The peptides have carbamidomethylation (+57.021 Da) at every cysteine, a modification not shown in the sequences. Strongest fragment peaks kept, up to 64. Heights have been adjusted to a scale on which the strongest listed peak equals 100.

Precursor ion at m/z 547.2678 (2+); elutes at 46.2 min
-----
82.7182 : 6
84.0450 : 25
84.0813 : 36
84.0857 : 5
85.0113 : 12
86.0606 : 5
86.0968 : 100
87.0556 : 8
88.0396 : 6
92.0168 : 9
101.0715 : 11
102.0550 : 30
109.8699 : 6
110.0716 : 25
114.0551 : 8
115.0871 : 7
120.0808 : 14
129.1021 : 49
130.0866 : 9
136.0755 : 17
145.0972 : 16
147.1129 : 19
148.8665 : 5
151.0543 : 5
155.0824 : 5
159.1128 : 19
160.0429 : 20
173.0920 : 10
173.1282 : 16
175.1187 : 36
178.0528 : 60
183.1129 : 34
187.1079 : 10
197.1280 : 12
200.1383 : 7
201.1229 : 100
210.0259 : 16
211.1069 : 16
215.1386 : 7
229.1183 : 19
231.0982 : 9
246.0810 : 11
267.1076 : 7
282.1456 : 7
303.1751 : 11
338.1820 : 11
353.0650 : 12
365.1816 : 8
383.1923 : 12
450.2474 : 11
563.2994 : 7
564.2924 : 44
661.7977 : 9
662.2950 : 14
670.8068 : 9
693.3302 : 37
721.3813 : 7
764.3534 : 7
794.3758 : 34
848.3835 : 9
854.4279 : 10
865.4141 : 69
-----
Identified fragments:
| m/z | ion |
|---|---|
| 175.1187 | y1 |
| 303.1751 | y2 |
| 450.2474 | y3 |
| 564.2924 | y4 |
| 693.3302 | y5 |
| 794.3758 | y6 |
| 865.4141 | y7 |
| 229.1183 | b2 |
| 848.3835 | y7-NH3 |
| 211.1069 | b2-H2O |
| 282.1456 | b3-H2O |
| 383.1923 | b4-H2O |
| 102.0550 | a1 |
| 201.1229 | a2 |
| 84.0450 | E-H2O immonium |
| 87.0556 | N immonium |
| 101.0715 | Q immonium |
| 120.0808 | F immonium |
Best candidate: EVATENFQR
Confidence: 99%
PTMs: none
Theoretical neutral mass: 1092.5200 Da
Share of listed intensity explained: 42%
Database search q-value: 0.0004

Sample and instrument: In terms of species, the sample is from Arabidopsis thaliana. Sample conditions: material: flowers, immunoprecipitated. Proteolysis: trypsin. The peptides were measured on Q Exactive.